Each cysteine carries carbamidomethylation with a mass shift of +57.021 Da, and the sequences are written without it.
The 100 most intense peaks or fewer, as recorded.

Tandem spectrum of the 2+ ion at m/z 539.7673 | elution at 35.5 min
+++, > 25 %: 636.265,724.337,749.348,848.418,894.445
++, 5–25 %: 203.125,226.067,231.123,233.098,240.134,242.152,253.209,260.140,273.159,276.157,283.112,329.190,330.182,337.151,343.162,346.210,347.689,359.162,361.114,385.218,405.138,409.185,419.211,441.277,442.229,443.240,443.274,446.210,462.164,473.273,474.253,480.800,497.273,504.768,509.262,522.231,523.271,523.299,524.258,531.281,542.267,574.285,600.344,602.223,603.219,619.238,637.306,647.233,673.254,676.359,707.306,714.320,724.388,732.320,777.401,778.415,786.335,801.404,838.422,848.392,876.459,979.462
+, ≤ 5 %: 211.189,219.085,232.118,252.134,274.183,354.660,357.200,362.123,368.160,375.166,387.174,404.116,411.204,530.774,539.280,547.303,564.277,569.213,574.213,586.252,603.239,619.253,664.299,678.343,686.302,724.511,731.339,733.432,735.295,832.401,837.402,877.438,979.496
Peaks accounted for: 276.157 y2, 522.231 y4, 636.265 y5, 749.348 y6, 848.418 y7, 979.462 y8, 330.182 b3, 443.274 b4, 619.238 y5-NH3, 731.339 y6-H2O, 732.320 y6-NH3, 203.125 a2, 343.162 int. LND, 442.229 int. VLND
Interpretation: VMVLNDMEK
Probability: 0.99
Mods: none; Molecular formula: C45H79N11O15S2; Share of listed intensity explained: 33%; Bond coverage: 6 of 8

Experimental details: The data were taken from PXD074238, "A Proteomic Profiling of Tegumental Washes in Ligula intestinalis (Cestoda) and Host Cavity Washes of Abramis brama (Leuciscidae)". Sample conditions: extract: PBS wash with protease inhibitors. Digested with trypsin. Analysis was carried out on timsTOF Pro.